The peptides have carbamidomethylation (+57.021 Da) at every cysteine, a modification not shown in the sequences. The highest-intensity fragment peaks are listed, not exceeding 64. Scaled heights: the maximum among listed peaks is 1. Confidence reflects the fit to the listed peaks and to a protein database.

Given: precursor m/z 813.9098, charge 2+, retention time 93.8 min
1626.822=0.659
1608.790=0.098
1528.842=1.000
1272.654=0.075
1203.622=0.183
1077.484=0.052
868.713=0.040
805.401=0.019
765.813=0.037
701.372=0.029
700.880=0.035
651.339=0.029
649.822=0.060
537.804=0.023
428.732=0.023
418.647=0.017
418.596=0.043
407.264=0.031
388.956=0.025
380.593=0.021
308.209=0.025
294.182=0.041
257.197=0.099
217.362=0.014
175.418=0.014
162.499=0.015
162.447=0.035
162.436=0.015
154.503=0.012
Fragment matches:
- y2 +FK, 294.182
- y3 +L, 407.264
- y5 +ED, 651.339
- y10, 1203.622
- b2 +KK, 257.197
- y11-H3PO4, 1272.654
- y12-H3PO4++, 700.880
- p-NH3++, 805.401
- p, 1626.822
Best hit: KKS(ph)PNELVEDLFK
P(correct): 99%
Modifications: phosphorylation on S3; Molecular formula: C70H116N17O25P; Theoretical neutral mass: 1625.8066 Da; Precursor mass error: -0.9 ppm; Matched intensity: 42%; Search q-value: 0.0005; Protein: NSFL1 cofactor p47 (nsfl1c, A0A6P6MNB7); Measured neutral mass: 1625.805 Da

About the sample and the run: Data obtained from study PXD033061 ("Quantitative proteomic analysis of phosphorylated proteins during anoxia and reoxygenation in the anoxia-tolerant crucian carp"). Sample source (organism): Carassius carassius. Recorded for this sample: material: brain; extract: phosphopeptides (TiO2 enrichment). The digestion used trypsin. Mass spectrometer: Q Exactive.